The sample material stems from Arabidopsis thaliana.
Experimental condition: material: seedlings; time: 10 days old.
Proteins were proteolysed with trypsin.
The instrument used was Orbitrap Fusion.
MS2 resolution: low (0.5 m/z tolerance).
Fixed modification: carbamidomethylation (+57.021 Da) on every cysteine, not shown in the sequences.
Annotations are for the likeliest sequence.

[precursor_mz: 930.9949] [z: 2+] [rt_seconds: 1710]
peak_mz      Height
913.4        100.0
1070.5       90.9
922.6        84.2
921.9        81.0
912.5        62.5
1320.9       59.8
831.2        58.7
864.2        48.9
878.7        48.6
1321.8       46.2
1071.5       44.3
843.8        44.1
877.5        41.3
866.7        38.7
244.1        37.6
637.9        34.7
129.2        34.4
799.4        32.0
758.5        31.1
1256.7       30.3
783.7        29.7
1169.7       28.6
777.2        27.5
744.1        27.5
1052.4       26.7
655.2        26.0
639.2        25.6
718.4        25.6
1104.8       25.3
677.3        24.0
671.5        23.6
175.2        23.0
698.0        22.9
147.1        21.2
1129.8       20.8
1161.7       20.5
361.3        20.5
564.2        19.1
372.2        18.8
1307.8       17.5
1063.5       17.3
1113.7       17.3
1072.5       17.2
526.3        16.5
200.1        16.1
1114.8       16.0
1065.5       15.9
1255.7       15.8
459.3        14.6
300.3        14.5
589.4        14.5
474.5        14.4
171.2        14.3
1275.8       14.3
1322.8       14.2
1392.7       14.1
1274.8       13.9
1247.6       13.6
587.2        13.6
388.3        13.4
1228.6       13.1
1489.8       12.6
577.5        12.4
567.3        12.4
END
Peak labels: y1+ +K at 147.1; y2+ +P at 244.1; y3+ +K at 372.2; y11+ at 1113.7; y13+ +AA at 1255.7; b4+ at 459.3; b6+ +FA at 677.3; b8+ +AE at 877.5; b15+ at 1489.8; y1-H2O+ at 129.2; b5-NH3+ at 589.4; b12-H2O+ at 1228.6; parent-H2O++ at 921.9
Potential peptides:
- KSQDFAAEVAAQTAAKPK 0.99
PTMs: none
Mass error: +0.6 ppm
Matched intensity: 18%
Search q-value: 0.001
Precursor neutral mass: 1859.975 Da